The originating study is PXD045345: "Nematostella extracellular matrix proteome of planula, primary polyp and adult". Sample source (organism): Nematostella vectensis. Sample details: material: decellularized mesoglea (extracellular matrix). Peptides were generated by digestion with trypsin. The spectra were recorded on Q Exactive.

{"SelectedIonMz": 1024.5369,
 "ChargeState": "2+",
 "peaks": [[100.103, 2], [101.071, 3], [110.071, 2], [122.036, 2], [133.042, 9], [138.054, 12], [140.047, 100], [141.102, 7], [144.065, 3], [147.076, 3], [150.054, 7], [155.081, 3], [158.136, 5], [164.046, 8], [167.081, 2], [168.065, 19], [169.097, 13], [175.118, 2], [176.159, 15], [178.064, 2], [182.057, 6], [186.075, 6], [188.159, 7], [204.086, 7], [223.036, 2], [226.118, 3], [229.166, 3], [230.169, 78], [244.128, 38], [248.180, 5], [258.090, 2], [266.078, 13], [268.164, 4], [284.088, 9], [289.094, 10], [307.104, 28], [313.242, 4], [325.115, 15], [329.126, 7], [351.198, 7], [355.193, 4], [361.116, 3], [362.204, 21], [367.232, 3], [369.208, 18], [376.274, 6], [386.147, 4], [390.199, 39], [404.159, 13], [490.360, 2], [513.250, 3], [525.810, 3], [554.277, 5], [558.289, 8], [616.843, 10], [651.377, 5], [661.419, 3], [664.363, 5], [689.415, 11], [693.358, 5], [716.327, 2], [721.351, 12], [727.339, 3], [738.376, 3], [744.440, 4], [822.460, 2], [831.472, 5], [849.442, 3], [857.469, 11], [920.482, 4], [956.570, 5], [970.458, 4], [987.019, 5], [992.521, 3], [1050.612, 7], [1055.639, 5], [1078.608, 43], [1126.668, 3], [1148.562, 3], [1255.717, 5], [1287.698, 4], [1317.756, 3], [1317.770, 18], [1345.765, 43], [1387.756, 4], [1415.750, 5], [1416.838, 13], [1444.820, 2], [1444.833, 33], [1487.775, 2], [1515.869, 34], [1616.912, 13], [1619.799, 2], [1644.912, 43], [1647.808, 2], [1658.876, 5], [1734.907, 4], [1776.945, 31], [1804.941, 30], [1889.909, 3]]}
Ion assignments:
| m/z | ion |
|---|---|
| 147.076 | y2 +AG |
| 244.128 | y3 +P |
| 404.159 | y4 +C[Carbamidomethyl] |
| 970.458 | y10 |
| 664.363 | y11^2 +K[TMT6plex] |
| 1658.876 | y14 +PAY |
| 390.199 | b1 +[TMT6plex]-C[Carbamidomethyl] |
| 558.289 | b3 +PA |
| 721.351 | b4 +Y |
| 1078.608 | b5 +K[TMT6plex] |
| 616.843 | b7^2 +PG |
| 1345.765 | b8 +L |
| 1444.833 | b9 +V |
| 1515.869 | b10 +A |
| 1644.912 | b11 +E |
| 1804.941 | b12 +C[Carbamidomethyl] |
| 987.019 | b14^2 +PA |
| 226.118 | y3-H2O |
| 386.147 | y4-H2O |
| 362.204 | a1 |
| 693.358 | a4 |
| 1050.612 | a5 |
| 1317.770 | a8 |
| 1416.838 | a9 |
| 1616.912 | a11 |
| 1776.945 | a12 |
| 268.164 | int. PGL |
| 329.126 | int. C[Carbamidomethyl]PA |
| 361.116 | int. AEC[Carbamidomethyl] |
| 367.232 | int. PGLV |
| 689.415 | int. PAYK[TMT6plex] |
| 133.042 | immonium C(cam) |
| 230.169 | cleaved tag |
Call: [TMT6plex]-C[Carbamidomethyl]PAYK[TMT6plex]PGLVAEC[Carbamidomethyl]PAG
Probability correct: 0.99
PTMs: a TMT 6/10/11-plex tag on the N-terminus, carbamidomethylation on C1, a TMT 6/10/11-plex tag on K5 and carbamidomethylation on C12
Molecular formula: C85[13C]8H148N20[15N]2O25S2
Calculated monoisotopic mass: 2047.0636 Da
Matched intensity: 56%
Bonds covered: 12 of 14
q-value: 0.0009
Organism: Nematostella vectensis
Neutral mass: 2047.059 Da
Residues the ladder does not order: P2-A3, P6-G7